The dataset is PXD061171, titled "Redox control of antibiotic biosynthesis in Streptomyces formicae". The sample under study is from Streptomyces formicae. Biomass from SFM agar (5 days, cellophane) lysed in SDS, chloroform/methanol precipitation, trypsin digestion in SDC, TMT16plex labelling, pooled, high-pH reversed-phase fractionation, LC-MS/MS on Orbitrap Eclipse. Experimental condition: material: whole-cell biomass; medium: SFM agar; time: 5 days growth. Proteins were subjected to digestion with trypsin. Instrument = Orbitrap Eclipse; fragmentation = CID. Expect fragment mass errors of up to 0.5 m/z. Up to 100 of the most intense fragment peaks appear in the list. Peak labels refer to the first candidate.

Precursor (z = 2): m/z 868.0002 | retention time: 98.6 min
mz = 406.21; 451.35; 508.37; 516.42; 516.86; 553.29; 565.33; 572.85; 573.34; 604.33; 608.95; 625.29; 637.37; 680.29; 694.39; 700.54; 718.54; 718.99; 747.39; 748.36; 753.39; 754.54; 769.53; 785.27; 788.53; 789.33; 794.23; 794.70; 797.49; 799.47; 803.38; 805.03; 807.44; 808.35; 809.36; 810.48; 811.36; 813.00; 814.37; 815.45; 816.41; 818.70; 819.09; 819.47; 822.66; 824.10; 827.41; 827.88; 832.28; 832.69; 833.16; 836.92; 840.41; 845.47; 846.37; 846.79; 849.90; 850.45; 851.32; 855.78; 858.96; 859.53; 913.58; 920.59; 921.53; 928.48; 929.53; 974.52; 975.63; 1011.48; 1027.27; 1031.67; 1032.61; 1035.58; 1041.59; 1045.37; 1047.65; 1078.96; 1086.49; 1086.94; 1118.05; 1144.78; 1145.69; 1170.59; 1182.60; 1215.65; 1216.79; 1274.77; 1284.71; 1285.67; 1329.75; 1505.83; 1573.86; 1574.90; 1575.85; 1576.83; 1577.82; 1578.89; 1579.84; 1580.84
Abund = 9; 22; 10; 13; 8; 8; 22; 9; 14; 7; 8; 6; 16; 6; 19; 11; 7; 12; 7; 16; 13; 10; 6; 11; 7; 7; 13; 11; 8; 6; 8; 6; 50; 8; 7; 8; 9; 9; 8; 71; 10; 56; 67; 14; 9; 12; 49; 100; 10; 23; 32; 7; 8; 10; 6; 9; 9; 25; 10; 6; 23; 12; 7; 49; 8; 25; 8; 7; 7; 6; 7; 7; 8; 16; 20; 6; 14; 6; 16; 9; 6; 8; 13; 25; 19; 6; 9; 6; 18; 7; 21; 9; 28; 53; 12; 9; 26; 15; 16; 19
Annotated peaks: 406.21 b1, 451.35 y1, 553.29 b2, 565.33 y2, 694.39 y3, 700.54 b3, 797.49 b4-H2O, 807.44 y4, 808.35 y4 M+1, 815.45 b4, 816.41 b4 M+1, 858.96 precursor-H2O(2+), 920.59 y5, 921.53 y5 M+1, 928.48 b5, 929.53 b5 M+1, 1035.58 y6, 1041.59 b6, 1170.59 b7, 1182.60 y7, 1284.71 b8, 1285.67 b8 M+1, 1329.75 y8
Possible identities:
1. [TMTpro]-TFFDILENK[TMTpro], 99%
Molecular formula: C69[13C]14H129N13[15N]4O22
Theoretical neutral mass: 1733.9849 Da
Precursor mass error: +0.5 ppm
Share of listed intensity explained: 31%
Bonds covered: 8 of 8
Source protein: Probable sugar-binding periplasmic protein (KY5_2800, A0A291Q8E0)
Protein's organism: Streptomyces formicae
Measured neutral mass: 1733.986 Da
Residues the ladder does not order: none